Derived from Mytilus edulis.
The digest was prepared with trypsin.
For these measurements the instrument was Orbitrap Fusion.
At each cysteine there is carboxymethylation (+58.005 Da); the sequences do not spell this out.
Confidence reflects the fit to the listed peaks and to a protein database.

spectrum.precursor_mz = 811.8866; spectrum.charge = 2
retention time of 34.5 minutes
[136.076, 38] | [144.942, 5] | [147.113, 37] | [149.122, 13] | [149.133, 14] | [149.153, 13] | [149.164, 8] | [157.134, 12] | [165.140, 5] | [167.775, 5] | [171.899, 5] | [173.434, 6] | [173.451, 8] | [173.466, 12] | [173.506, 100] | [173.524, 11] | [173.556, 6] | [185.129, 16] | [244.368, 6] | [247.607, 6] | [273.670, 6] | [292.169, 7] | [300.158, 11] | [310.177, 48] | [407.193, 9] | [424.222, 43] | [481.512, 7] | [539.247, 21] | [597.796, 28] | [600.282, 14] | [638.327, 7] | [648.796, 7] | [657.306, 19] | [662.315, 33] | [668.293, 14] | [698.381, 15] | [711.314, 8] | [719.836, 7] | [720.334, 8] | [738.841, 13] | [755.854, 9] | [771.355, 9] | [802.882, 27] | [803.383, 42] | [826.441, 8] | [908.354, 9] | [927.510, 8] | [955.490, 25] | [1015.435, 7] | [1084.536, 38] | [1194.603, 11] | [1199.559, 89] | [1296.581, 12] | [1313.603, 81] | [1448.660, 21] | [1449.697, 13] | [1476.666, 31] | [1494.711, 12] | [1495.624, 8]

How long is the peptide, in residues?
Residues: 13.

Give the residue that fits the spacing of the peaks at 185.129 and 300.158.
For a gap of 115.029, the match is aspartate (D), with residue mass 115.027.

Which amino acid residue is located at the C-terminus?
It is lysine (K).

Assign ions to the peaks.
147.11 is y1 | 310.18 is y2 | 424.22 is y3 | 539.25 is y4 | 668.29 is y5 | 597.80 is y9(2+) | 662.32 is y10(2+) | 719.84 is y11(2+) | 185.13 is b2 | 300.16 is b3 | 698.38 is b6 | 826.44 is b7 | 955.49 is b8 | 1084.54 is b9 | 1199.56 is b10 | 600.28 is b10(2+) | 1313.60 is b11 | 657.31 is b11(2+) | 1476.67 is b12 | 738.84 is b12(2+) | 292.17 is y2-H2O | 407.19 is y3-NH3 | 908.35 is y7-NH3 | 711.31 is y11-NH3(2+) | 1296.58 is b11-NH3 | 648.80 is b11-NH3(2+) | 157.13 is a2 | 802.88 is prec-H2O(2+) | 803.38 is prec-NH3(2+) | 136.08 is Imm-Y | 720.33 is y11(2+) isotope

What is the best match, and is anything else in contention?
LADELRQEQ(deam)DNYK
Confidence: 99%

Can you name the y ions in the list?
y1, y2, y3, y4, y5, y9, y10 and y11.

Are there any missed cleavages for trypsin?
Missed cleavages: 1; C-terminal to R6.

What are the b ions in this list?
b2, b3, b6, b7, b8, b9, b10, b11 and b12.

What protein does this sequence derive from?
Paramyosin (MEDL_24660, A0A8S3RM96), residues 692 to 704.